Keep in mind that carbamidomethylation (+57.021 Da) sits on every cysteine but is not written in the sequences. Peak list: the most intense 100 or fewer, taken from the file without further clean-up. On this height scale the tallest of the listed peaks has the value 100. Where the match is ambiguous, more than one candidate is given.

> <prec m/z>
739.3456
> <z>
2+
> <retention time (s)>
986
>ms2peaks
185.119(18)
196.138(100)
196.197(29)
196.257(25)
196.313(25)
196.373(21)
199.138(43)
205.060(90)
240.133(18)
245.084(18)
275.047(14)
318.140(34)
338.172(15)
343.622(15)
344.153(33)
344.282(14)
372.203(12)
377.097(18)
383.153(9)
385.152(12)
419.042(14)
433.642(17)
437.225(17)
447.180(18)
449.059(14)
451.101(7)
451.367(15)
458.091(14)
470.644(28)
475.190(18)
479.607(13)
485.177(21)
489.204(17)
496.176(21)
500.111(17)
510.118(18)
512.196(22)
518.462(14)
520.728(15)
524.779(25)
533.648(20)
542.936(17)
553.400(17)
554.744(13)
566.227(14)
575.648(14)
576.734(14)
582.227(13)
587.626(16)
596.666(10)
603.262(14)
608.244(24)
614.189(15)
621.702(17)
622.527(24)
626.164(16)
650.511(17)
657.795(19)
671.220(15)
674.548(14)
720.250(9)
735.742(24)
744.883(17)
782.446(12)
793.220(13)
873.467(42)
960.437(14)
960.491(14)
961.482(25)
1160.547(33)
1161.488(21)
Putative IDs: {"M[Oxidation]GLEASPGSLCAIR": "very likely"}
Modifications: oxidation on M1
Intensity explained: 13%
Bonds covered: 4 of 13
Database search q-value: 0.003
Protein: Alpha-2-macroglobulin-like protein 1 (A2ML4, A0A8V1A5K3)
Position in protein: 576-589
Identified fragments:
205.060: b2
318.140: b3
437.225: y8++
447.180: b4
1160.547: y11

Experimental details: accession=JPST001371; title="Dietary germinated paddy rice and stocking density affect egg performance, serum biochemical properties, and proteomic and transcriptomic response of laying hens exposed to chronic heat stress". Derived from Gallus gallus. Experimental condition: strain: Hy-line Brown; material: serum; heat stress: chronic cyclic 27-35 °C; method: nanoLC-MS/MS Q-TOF positive mode. Proteins were digested with trypsin.